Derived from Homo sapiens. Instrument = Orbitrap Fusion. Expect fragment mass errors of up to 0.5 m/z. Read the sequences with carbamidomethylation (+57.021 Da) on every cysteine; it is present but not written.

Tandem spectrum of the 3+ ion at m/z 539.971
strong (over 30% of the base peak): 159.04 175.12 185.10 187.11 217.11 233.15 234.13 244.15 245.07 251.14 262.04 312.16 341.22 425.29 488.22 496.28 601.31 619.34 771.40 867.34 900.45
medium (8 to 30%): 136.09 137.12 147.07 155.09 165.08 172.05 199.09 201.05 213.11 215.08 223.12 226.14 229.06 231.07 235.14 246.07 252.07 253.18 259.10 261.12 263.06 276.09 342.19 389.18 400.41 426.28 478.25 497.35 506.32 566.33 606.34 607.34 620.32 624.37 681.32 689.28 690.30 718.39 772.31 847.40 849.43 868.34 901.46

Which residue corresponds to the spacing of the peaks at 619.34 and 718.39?
That is a gap of 99.05, so it matches valine (V) (residue mass 99.07).

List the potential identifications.
HLPASIVEFQPTLR[+10.0083], confident

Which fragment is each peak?
185.10,y1
223.12,a2
233.15,b2-H2O
251.14,b2
478.25,y4-H2O or a5
488.22,b5-H2O
496.28,y4
497.35,y4 isotope
506.32,b5
601.31,b6-H2O or b11-H2O++
606.34,y5-H2O
607.34,y5-NH3
619.34,b6
620.32,b6 isotope
624.37,y5
718.39,b7
771.40,y6
772.31,y6 isotope
847.40,b8
900.45,y7
901.46,y7 isotope

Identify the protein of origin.
Conserved oligomeric Golgi complex subunit 1 (COG1, Q8WTW3), residues 323 to 336.

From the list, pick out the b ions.
b2, b5, b6, b7 and b8.